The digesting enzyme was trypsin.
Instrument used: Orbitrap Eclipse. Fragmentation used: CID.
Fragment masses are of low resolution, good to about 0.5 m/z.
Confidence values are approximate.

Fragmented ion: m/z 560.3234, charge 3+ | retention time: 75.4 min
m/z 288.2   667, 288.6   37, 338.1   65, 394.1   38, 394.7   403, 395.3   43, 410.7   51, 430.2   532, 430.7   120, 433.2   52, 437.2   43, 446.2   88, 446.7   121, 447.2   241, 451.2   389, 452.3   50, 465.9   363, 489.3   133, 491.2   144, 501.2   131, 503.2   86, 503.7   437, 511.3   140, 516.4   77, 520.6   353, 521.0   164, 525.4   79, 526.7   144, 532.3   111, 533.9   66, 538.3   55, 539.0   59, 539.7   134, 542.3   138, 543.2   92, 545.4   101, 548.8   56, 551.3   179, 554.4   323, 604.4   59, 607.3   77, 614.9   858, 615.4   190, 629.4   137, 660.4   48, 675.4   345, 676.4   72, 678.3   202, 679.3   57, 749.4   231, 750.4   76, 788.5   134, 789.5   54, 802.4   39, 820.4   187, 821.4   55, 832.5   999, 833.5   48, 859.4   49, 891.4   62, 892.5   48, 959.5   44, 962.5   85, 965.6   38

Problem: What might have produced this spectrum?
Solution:
- (+304.21)-LADALAAAARPPHT (confidence 99%)

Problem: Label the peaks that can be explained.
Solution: {"b10++": 614.9, "b6++": 430.2, "b5++": 394.7, "y4": 451.2, "b7++": 465.9, "b13+++": 520.6, "b4": 675.4, "prec-H2O+++": 554.4, "y7": 749.4, "y6": 678.3, "y8": 820.4, "b5": 788.5, "b2": 489.3, "b8++": 501.2, "y9++": 446.7, "y10++": 503.2, "y5": 607.3, "y7 iso1": 750.4, "b4 iso1": 676.4, "y9": 891.4, "b3": 604.4, "y6 iso1": 679.3, "y11++": 538.3, "y8 iso1": 821.4, "b5 iso1": 789.5, "y4-H2O": 433.2, "y8++": 410.7, "y4 iso1": 452.3, "b6": 859.4, "y6-H2O": 660.4, "y8-H2O": 802.4}

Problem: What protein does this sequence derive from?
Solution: Diaminobutyrate--2-oxoglutarate transaminase (KY5_5926, A0A291QHI8), residues 493 to 506.